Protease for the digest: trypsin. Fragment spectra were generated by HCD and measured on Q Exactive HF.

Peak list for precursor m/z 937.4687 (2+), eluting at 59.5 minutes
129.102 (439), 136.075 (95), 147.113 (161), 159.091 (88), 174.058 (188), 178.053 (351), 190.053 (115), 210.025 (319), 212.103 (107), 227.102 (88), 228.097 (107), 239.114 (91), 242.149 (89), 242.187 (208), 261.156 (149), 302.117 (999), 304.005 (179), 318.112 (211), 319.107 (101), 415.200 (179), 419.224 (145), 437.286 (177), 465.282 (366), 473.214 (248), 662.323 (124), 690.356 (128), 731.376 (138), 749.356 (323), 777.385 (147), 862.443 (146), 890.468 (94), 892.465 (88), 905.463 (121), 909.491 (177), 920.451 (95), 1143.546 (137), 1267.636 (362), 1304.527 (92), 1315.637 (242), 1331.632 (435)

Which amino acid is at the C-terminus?
Lysine [K].

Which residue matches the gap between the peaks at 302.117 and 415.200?
The step is 113.083; leucine or isoleucine (L/I) has residue mass 113.084 and matches it.

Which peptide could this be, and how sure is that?
(ac)-MQLKPM(ox)EINPEMLNK [confident]

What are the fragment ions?
302.117 b2
129.102 y1-H2O
1331.632 y11
1267.636 y11-CH4SO
174.058 b1
415.200 b3
147.113 y1
261.156 y2
731.376 y6
1143.546 b9
905.463 precursor-CH4SO 2+

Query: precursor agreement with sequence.
Calculated m/z: 937.4647; error: +4.3 ppm.

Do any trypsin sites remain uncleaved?
Count: 0.

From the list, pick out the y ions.
y1, y2, y6 and y11.

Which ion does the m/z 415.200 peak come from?
m/z: 415.200 | Ion: b3 | Description: the first 3 residues (MQL), charge 1+